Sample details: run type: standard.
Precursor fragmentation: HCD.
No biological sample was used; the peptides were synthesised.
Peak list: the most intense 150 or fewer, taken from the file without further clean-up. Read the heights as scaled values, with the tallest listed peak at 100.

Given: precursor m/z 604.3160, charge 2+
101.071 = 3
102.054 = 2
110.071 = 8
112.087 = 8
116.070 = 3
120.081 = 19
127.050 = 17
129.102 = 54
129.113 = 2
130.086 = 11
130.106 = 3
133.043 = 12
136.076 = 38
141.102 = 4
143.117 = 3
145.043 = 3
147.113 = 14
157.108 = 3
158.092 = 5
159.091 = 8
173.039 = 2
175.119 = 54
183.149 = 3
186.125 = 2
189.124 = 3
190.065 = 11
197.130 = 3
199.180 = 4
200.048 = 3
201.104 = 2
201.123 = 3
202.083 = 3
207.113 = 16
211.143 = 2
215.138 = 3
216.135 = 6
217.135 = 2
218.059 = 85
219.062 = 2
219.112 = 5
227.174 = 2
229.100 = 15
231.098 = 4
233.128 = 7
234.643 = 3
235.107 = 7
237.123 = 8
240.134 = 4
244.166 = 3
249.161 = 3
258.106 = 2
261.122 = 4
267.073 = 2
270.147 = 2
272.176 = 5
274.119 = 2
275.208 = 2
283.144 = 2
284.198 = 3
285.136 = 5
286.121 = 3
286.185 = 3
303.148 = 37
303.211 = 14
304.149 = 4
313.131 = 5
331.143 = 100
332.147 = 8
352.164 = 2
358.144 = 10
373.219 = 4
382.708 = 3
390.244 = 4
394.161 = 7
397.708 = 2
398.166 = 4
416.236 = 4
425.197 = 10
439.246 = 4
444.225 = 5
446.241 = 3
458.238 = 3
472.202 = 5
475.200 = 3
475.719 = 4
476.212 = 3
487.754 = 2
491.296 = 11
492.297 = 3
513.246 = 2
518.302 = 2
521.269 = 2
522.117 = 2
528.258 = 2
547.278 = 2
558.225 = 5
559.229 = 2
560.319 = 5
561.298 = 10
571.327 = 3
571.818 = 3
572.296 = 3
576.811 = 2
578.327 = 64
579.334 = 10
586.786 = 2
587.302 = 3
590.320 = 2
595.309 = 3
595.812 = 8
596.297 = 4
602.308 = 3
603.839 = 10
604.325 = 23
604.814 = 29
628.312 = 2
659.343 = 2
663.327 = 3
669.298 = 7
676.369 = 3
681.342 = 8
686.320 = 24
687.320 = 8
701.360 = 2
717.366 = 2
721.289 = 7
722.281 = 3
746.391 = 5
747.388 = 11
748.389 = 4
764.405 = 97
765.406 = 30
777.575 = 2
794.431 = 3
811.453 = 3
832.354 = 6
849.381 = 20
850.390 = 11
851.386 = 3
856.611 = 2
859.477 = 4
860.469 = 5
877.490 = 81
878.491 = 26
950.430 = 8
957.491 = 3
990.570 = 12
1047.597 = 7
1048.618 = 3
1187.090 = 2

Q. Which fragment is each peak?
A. y1 +R (175.12); y2 +K (303.21); y3 +S (390.24); y4 +T (491.30); y5 +S (578.33); y6 +W (764.41); y6^2+ (382.71); y7 +L (877.49); y7^2+ (439.25); y8 +I (990.57); y9 +G (1047.60); b2 +C(cam)G (218.06); b3 +I (331.14); b4 +L (444.23); y1-H2O (157.11); y1-NH3 (158.09); y2-NH3 (286.19); y3-NH3 (373.22); y5-H2O (560.32); y5-NH3 (561.30); y6-H2O (746.39); y6-NH3 (747.39); y7-H2O (859.48); y7-NH3 (860.47); b2-H2O (200.05); b3-H2O (313.13); a1 (133.04); a2 (190.07); a3 (303.15); a4 (416.24); precursor-H2O^2+ (595.31); precursor-NH3^2+ (595.81); internal IL-CO (199.18); internal SK (216.14); internal IL (227.17); internal WS (274.12); internal GIL (284.20); Imm-R-NH3 (112.09); Imm-R (129.11); Imm-W (159.09); b2 isotope (219.06); a3 isotope (304.15); b3 isotope (332.15); y4 isotope (492.30); y5 isotope (579.33); y6-NH3 isotope (748.39); y6 isotope (765.41); y7 isotope (878.49)

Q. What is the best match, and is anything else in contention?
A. C(cam)GILWSTSKR, high

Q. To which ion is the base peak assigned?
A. m/z 331.143 is b3: the first 3 residues (CGI), charge 1+.

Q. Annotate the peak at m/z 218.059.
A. The peak at m/z 218.059 belongs to b2, i.e. the first 2 residues (CG), charge 1+.